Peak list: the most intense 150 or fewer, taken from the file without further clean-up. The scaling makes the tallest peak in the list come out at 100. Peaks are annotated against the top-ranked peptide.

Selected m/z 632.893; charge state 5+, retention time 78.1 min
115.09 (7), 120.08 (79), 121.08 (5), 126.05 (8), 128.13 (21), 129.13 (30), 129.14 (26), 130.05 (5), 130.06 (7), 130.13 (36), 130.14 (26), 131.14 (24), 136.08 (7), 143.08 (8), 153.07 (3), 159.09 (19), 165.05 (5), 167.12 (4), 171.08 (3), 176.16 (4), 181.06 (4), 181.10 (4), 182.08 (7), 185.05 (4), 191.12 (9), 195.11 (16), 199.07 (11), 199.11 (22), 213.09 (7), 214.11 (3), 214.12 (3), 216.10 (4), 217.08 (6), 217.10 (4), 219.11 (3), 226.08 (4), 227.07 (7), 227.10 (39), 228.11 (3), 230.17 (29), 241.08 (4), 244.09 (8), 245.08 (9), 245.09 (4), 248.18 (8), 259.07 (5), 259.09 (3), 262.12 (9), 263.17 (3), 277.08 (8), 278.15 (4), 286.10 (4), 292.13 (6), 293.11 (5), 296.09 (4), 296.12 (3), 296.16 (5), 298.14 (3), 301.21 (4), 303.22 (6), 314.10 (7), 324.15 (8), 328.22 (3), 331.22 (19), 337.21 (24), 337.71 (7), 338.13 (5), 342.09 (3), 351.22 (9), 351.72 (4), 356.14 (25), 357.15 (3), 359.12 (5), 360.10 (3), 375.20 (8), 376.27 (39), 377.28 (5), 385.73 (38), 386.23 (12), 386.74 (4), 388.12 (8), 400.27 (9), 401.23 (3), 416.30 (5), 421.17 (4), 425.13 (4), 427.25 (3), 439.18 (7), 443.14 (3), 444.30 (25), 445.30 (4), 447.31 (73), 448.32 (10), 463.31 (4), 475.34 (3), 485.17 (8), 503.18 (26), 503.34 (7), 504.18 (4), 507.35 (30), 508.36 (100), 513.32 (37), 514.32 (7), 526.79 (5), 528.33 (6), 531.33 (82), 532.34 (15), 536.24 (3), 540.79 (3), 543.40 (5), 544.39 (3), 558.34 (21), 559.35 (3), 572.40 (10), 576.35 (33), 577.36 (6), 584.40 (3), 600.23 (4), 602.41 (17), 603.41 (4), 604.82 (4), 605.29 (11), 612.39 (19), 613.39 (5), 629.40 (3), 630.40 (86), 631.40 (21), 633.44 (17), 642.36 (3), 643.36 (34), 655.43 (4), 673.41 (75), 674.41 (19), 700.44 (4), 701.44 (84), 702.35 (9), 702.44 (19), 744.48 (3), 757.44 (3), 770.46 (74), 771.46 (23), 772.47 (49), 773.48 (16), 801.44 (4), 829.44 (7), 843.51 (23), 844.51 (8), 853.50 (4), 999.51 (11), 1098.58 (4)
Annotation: 376.27 = y1 | 447.31 = y2 | 576.35 = y3 | 673.41 = y4 | 337.21 = y4++ | 770.46 = y5 | 385.73 = y5++ | 331.22 = b1 | 444.30 = b2 | 531.33 = b3 | 630.40 = b4 | 701.44 = b5 | 772.47 = b6 | 843.51 = b7 | 558.34 = y3-H2O | 853.50 = y6-CH4SO | 513.32 = b3-H2O | 612.39 = b4-H2O | 303.22 = a1 | 416.30 = a2 | 503.34 = a3 | 602.41 = a4 | 744.48 = a6 | 115.09 = AA-CO internal | 143.08 = AA internal | 167.12 = PP-CO internal | 191.12 = AF-CO internal | 195.11 = PP internal | 199.11 = EP-CO internal | 214.12 = AAA internal | 216.10 = NE-CO internal | 217.08 = ED-CO internal | 219.11 = AF internal | 226.08 = NE-H2O internal | 227.07 = ED-H2O internal | 227.10 = EP internal | 241.08 = EE-H2O internal | 244.09 = NE internal | 245.08 = ED internal | 259.07 = EM(+15.99)-H2O internal | 259.09 = EE internal | 262.12 = FN internal | 277.08 = EM(+15.99) internal | 298.14 = PEA internal | 324.15 = PPE internal | 338.13 = EPE-H2O internal | 342.09 = DED-H2O internal | 356.14 = EPE internal | 359.12 = NED internal | 360.10 = DED internal | 503.18 = PEEM(+15.99) internal | 600.23 = PEEM(+15.99)P internal | 120.08 = imm(F) | 230.17 = intact tag | 128.13 = tag reporter | 129.13 = tag reporter | 129.14 = tag reporter | 130.13 = tag reporter | 130.14 = tag reporter | 131.14 = tag reporter | 121.08 = imm(F) isotope | 228.11 = EP internal isotope | 337.71 = y4++ isotope | 357.15 = EPE internal isotope | 377.28 = y1 isotope | 386.23 = y5++ isotope | 386.74 = y5++ 2nd isotope | 445.30 = b2 isotope | 448.32 = y2 isotope | 504.18 = PEEM(+15.99) internal isotope | 514.32 = b3-H2O isotope | 532.34 = b3 isotope | 559.35 = y3-H2O isotope | 577.36 = y3 isotope | 603.41 = a4 isotope | 613.39 = b4-H2O isotope | 631.40 = b4 isotope | 674.41 = y4 isotope | 702.44 = b5 isotope | 771.46 = y5 isotope | 773.48 = b6 isotope | 844.51 = b7 isotope
Top candidate: (+229.16)-TLSVAAAFNEDEDS(+79.97)EPEEM(+15.99)PPEAK(+229.16), probability 0.99
Modified residues: a TMT 6/10/11-plex tag on the N-terminus, phosphorylation on S14, oxidation on M19 and a TMT 6/10/11-plex tag on K24
Calculated mass: 3159.4249 Da
Matched intensity: 75%
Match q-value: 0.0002
Protein: PEST proteolytic signal-containing nuclear protein (PCNP, Q8WW12)
Protein positions: 106-129
Organism: Homo sapiens
Neutral mass: 3159.429 Da

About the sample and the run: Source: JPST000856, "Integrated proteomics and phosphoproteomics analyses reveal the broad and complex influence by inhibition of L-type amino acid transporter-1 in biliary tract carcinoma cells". The biological source of the sample is Homo sapiens. Recorded for this sample: strain: KKU-100; material: biliary tract cancer cells; extract: IMAC phosphopeptide enrichment. Digestion protease: trypsin. MS used: Q Exactive.